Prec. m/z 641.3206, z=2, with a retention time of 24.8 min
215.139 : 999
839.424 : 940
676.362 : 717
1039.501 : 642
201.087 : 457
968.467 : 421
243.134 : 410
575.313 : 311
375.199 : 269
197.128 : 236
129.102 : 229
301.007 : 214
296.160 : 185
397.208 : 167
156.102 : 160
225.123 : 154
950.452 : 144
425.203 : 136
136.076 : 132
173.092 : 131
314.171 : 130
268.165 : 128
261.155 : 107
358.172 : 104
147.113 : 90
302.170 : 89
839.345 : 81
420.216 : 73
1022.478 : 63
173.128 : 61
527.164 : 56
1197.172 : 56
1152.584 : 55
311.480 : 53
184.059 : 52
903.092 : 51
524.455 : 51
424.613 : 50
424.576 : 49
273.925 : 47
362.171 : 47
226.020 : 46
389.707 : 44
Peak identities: 147.113 y1; 261.155 y2; 375.199 y3; 575.313 y4; 676.362 y5; 839.424 y6; 420.216 y6++; 968.467 y7; 1039.501 y8; 1152.584 y9; 243.134 b2; 314.171 b3; 129.102 y1-H2O; 358.172 y3-NH3; 950.452 y7-H2O; 1022.478 y8-NH3; 225.123 b2-H2O; 296.160 b3-H2O; 425.203 b4-H2O; 215.139 a2; 173.092 internal AE-CO; 201.087 internal AE; 302.170 internal TK(+72.02); 136.076 imm. Y
Candidates, best first:
* ELAEYTK(+72.02)NNK 90%
Mods: lactylation on K7
Molecular formula: C55H88N14O21
Theoretical neutral mass: 1280.6248 Da
Mass error: +1.4 ppm
Share of listed intensity explained: 81%
Measured neutral mass: 1280.627 Da
Order not shown by the fragments: none

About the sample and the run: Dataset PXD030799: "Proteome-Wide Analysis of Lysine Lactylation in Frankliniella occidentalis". organism=Frankliniella sp. BIOUG14947-G11. Survey of lysine lactylation across the proteome of the western flower thrips, a vector of plant viruses. Whole thrips proteins were digested and lactylated peptides were enriched with an anti-lactyllysine antibody; there are no experimental groups. Experimental condition: material: whole insect; extract: anti-lactyllysine immunoaffinity enrichment. The proteins underwent trypsin digestion. MS instrument: Q Exactive HF | fragmentation: HCD.